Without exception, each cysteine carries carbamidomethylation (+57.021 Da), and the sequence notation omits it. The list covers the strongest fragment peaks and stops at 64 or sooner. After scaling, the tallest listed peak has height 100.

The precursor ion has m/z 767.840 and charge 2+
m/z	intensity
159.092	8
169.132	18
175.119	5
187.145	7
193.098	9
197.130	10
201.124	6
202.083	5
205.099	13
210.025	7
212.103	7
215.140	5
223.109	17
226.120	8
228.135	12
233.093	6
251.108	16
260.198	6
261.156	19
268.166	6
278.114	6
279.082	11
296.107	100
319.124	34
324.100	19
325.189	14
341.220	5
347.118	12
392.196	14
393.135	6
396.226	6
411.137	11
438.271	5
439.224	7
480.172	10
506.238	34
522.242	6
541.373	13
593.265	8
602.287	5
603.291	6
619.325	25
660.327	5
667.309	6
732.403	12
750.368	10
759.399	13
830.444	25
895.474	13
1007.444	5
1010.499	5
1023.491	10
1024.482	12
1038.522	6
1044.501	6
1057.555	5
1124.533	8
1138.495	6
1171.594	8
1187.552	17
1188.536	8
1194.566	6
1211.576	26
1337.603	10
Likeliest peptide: CYSNDYIINMNK, near certain
PTMs: only the fixed ones
Elemental formula: C65H99N17O22S2
Monoisotopic mass: 1533.6592 Da
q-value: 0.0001
Fragment assignments:
261.156  y2
296.107  a2
324.100  b2
341.220  int. IIN
392.196  y3
411.137  b3
480.172  int. YSND
506.238  y4
602.287  y5-17
619.325  y5
732.403  y6
895.474  y7
1010.499  y8
1124.533  y9
1194.566  y10-17
1211.576  y10

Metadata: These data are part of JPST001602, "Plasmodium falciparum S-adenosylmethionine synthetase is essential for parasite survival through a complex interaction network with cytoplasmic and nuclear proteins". Enzyme: trypsin. Peptides were fragmented with HCD.